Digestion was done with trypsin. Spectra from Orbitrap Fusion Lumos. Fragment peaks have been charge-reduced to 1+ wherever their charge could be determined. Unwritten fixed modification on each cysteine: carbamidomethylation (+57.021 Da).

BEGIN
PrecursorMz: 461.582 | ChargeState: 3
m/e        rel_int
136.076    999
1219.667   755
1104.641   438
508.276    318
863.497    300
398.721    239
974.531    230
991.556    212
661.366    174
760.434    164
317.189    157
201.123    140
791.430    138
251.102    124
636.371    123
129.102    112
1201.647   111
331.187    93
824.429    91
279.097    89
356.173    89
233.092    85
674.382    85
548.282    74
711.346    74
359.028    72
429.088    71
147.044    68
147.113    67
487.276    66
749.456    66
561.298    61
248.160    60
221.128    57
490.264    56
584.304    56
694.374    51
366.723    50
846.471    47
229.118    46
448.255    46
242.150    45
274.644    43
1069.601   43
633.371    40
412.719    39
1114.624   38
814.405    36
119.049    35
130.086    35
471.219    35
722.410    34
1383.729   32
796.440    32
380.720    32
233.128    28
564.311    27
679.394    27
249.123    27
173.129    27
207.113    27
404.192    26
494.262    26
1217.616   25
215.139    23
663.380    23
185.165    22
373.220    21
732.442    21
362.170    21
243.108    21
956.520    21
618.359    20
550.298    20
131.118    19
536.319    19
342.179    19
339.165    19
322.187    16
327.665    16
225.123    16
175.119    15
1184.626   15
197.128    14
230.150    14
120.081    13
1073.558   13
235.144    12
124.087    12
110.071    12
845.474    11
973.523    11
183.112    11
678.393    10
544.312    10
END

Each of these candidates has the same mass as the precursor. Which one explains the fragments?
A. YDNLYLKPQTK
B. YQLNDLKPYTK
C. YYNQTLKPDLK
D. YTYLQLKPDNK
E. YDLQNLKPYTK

Option E. The b and y ions that match come to 5 for A, 6 for B, 2 for C, 2 for D and 10 for E.

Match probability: 99%
Fragment ions:
y1 147.113
y2 248.160
y4 508.276
y5 636.371
y6 749.456
y7 863.497
y8 991.556
y9 1104.641
y10 1219.667
b2 279.097
y1-H2O 129.102
y1-NH3 130.086
y2-H2O 230.150
y4-H2O 490.264
y5-H2O 618.359
y7-NH3 846.471
y8-NH3 974.531
y8-H2O(2+) 487.276
y9-NH3(2+) 544.312
y10-H2O 1201.647
a2 251.102
int DL-CO 201.123
int DL 229.118
int LQ 242.150
int QN 243.108
int PYT 362.170
int DLQN 471.219
Imm-Y 136.076